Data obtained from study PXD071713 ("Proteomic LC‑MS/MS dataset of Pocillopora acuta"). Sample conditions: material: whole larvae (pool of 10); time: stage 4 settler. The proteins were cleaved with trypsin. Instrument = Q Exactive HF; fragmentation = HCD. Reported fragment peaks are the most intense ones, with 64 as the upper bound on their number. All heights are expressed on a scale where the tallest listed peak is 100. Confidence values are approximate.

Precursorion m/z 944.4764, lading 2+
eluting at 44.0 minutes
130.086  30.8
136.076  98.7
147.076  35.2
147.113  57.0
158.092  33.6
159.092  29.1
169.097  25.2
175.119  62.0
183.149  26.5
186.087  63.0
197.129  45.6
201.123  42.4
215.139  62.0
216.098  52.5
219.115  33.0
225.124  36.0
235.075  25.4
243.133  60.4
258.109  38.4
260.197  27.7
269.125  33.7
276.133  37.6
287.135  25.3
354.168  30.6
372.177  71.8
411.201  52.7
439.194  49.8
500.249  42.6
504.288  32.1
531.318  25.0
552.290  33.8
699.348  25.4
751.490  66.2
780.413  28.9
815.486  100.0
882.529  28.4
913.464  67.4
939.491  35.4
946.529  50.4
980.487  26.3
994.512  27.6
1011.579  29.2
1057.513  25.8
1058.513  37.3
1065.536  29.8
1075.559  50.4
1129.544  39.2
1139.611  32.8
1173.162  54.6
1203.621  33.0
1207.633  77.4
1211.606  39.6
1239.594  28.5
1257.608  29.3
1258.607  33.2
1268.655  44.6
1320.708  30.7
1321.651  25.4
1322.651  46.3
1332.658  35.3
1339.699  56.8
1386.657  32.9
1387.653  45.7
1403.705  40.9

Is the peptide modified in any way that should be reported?
Yes. To report: oxidation on M13.

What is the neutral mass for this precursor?
From (m/z − 1.00728) × 2 we get 1886.938 Da.

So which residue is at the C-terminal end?
R = arginine.

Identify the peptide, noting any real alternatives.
{"EIEIAEQEMPGLM[Oxidation]LLR": "almost certain, 98%"}

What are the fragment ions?
y1-17 at 158.092; y1 at 175.119; a2 at 215.139; b2-18 at 225.124; b2 at 243.133; b3-18 at 354.168; b3 at 372.177; y7 at 815.486; y8-64 at 882.529; y8 at 946.529; y9 at 1075.559; y10 at 1203.621; y11 at 1332.658; y12-64 at 1339.699; y12-17 at 1386.657; y12-17 iso1 at 1387.653; y12 at 1403.705

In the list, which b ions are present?
b2 and b3.

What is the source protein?
Adenosylhomocysteinase (PMEA_00004933, A0AAU9WC33, Pocillopora meandrina), residues 102 to 117.

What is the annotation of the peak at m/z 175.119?
What appears at m/z 175.119 is y1, namely the last residue (R), charge 1+.